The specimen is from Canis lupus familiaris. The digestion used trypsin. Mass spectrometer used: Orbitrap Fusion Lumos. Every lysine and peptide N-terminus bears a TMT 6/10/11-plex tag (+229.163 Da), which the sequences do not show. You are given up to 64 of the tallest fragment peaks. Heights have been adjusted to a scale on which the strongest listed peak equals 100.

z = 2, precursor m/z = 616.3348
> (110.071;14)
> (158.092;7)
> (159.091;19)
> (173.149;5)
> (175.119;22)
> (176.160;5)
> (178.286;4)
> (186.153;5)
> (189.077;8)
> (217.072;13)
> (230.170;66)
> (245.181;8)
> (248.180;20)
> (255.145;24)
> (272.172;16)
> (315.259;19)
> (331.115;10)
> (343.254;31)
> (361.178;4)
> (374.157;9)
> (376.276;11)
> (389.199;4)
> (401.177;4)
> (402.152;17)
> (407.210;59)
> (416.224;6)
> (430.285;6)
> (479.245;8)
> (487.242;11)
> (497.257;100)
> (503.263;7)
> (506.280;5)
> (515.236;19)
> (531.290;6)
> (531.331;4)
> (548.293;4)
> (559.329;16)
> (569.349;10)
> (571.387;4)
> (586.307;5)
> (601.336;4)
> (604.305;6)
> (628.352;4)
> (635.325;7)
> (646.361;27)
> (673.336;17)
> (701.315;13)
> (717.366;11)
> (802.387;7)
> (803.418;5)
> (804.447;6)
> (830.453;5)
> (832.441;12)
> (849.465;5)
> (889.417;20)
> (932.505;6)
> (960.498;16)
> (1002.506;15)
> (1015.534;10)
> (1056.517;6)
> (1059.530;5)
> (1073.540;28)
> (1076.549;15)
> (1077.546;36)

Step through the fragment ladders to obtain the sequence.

The precursor appears at m/z 616.3348 with charge 2+; its neutral mass is 1230.655 Da.

y ladder, starting at 19.018 for water plus a proton, read from the C-terminus:
y1 175.119: +156.101 = R
y2 272.172: +97.053 = P
y4 586.307: +314.135 = possibly Q + W (order not shown)
y5 673.336: +87.029 = S
y6 802.387: +129.051 = E
y7 889.417: +87.030 = S
Delta (MH+ - last y): 342.25 = L/I with the terminal +229.16

The b ions, taken from the N-terminus, build up from a proton (1.007):
b1 343.254: +342.247 = L/I with the terminal +229.16
b2 430.285: +87.031 = S
b3 559.329: +129.044 = E
b4 646.361: +87.032 = S
b5 832.441: +186.080 = W
b6 960.498: +128.057 = Q
MH+ minus water minus the last b ion: 253.15 = possibly P + R (order not shown)

For the matched peptide, LSESWQPR, the calculated mass is 1230.656 Da. Telling L from I takes more than these masses.

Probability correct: 99%
Interpreted peaks:
230.170  intact tag
343.254  b(1)
646.361  b(4)
255.145  y(2)-NH3
175.119  y(1)
889.417  y(7)
159.091  immonium W
315.259  a(1)
673.336  y(5)
960.498  b(6)
559.329  b(3)
272.172  y(2)
832.441  b(5)
158.092  y(1)-NH3
802.387  y(6)
804.447  a(5)
430.285  b(2)
932.505  a(6)
586.307  y(4)
628.352  b(4)-H2O
531.331  a(3)